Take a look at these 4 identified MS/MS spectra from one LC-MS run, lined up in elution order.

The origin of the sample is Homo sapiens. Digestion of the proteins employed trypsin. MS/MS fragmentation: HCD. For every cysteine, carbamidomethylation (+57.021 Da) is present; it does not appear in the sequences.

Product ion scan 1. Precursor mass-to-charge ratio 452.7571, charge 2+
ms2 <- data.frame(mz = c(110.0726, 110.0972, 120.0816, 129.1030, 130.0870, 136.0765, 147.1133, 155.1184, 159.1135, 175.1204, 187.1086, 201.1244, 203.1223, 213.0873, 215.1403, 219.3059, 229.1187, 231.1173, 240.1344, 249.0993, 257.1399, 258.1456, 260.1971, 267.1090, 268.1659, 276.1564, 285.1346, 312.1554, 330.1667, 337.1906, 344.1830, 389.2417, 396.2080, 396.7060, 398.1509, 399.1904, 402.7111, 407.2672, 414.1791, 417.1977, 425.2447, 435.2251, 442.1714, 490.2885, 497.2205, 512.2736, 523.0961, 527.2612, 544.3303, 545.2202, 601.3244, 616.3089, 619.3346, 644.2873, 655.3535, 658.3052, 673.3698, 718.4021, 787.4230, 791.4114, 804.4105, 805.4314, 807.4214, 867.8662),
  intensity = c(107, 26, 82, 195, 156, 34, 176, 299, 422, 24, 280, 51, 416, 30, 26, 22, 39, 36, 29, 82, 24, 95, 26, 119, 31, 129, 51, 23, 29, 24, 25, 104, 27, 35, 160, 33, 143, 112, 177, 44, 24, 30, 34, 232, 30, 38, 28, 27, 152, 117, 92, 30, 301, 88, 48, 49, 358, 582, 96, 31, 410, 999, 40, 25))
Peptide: VSVETLEK 99%
Peak labels: 129.1030 -> y1-H2O | 130.0870 -> y1-NH3 | 147.1133 -> y1 | 159.1135 -> a2 | 187.1086 -> b2 | 201.1244 -> int VE-CO | 215.1403 -> int TL | 229.1187 -> int VE | 258.1456 -> y2-H2O | 268.1659 -> b3-H2O | 276.1564 -> y2 | 312.1554 -> int VET-H2O | 330.1667 -> int VET | 344.1830 -> int ETL | 389.2417 -> y3 | 417.1977 -> int SVET | 490.2885 -> y4 | 601.3244 -> y5-H2O | 619.3346 -> y5 | 718.4021 -> y6 | 787.4230 -> y7-H2O | 805.4314 -> y7

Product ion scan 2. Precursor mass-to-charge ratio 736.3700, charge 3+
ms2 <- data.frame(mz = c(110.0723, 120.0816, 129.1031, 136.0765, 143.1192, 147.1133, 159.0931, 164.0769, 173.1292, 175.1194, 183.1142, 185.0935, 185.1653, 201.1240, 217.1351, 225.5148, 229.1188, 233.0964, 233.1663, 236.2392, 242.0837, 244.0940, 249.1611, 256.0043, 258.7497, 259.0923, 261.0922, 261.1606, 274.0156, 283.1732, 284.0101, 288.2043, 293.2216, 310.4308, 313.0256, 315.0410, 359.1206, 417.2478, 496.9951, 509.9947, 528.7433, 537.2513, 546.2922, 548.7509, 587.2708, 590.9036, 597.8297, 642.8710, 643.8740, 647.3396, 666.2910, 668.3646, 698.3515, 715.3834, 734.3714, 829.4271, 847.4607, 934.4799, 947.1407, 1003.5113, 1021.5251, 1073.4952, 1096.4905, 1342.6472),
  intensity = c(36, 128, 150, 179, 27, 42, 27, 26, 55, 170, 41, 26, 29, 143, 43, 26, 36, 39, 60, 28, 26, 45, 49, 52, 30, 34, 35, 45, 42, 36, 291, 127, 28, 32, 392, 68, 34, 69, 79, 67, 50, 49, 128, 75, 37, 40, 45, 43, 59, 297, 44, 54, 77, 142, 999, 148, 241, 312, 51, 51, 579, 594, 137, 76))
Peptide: KLDMNLNEDISSLSTEELR 99%
Peak labels: 173.1292 -> int IS-CO | 175.1194 -> y1 | 183.1142 -> int IS-H2O | 201.1240 -> int IS | 229.1188 -> int LD | 244.0940 -> int NE | 259.0923 -> int EE | 288.2043 -> y2 | 359.1206 -> int NED | 417.2478 -> y3 | 528.7433 -> b9-NH3++ | 537.2513 -> b9++ | 546.2922 -> y4 | 647.3396 -> y5 | 698.3515 -> b6-NH3 | 715.3834 -> b6 | 734.3714 -> y6 | 829.4271 -> b7 | 847.4607 -> y7 | 934.4799 -> y8 | 1003.5113 -> y9-H2O | 1021.5251 -> y9 | 1073.4952 -> b9 | 1342.6472 -> b12-H2O

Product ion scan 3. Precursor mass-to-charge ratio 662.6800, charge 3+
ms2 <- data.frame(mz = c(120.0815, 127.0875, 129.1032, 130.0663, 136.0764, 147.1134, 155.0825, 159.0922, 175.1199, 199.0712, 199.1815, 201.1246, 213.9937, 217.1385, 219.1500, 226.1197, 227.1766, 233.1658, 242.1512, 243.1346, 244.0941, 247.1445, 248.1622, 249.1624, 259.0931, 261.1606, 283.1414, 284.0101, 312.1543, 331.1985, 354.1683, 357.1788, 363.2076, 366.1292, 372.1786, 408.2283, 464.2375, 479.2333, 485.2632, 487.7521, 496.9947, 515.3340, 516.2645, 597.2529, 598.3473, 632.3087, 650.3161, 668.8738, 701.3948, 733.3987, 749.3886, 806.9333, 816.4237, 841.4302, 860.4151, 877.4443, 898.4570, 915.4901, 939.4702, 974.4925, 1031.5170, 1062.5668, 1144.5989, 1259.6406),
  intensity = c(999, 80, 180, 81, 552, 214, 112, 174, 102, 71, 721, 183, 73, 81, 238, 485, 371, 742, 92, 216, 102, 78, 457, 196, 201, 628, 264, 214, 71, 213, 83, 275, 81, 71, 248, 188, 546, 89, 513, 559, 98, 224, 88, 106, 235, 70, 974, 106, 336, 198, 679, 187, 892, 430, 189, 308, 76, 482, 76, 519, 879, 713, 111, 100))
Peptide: IIEELQDLGPQVWSETK isolated at M+1 90%
Peak labels: 127.0875 -> int GP-CO | 129.1032 -> y1-H2O | 147.1134 -> y1 | 155.0825 -> int GP | 159.0922 -> imm(W) | 199.1815 -> a2 | 226.1197 -> int PQ | 227.1766 -> b2 | 242.1512 -> int LQ | 243.1346 -> int IE | 244.0941 -> int QD | 248.1622 -> y2 | 259.0931 -> int EE | 283.1414 -> int GPQ | 354.1683 -> int IEE-H2O | 357.1788 -> int LQD | 372.1786 -> int IEE | 464.2375 -> y4 | 479.2333 -> y8-NH3++ | 485.2632 -> b4 | 487.7521 -> y8++ | 516.2645 -> y9++ | 598.3473 -> b5 | 632.3087 -> y5-H2O | 650.3161 -> y5 | 749.3886 -> y6 | 841.4302 -> b7 | 860.4151 -> y7-NH3 | 877.4443 -> y7 | 974.4925 -> y8 | 1031.5170 -> y9 | 1144.5989 -> y10 | 1259.6406 -> y11

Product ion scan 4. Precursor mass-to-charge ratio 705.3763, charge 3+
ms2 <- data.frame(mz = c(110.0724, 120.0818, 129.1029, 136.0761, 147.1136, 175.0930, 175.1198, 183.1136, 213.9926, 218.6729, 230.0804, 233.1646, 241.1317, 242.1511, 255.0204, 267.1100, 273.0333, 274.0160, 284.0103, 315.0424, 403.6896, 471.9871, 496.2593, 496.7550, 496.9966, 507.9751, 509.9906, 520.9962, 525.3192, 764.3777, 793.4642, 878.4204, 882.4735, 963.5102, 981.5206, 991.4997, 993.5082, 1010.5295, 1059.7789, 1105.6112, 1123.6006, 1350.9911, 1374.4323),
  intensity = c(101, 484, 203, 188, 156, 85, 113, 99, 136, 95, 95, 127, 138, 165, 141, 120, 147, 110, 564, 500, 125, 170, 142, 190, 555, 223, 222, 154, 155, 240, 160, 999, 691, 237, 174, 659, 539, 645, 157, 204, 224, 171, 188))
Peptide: TRPFFDNLLQDELQHLK 90%
Peak labels: 110.0724 -> imm(H) | 120.0818 -> imm(F) | 129.1029 -> y1-H2O | 147.1136 -> y1 | 230.0804 -> int DN | 241.1317 -> b2-NH3 | 242.1511 -> int LQ | 496.2593 -> b8++ | 525.3192 -> y4 | 764.3777 -> b6 | 878.4204 -> b7 | 882.4735 -> y7 | 963.5102 -> a8 | 991.4997 -> b8 | 993.5082 -> y8-NH3 | 1010.5295 -> y8 | 1105.6112 -> y9-H2O | 1123.6006 -> y9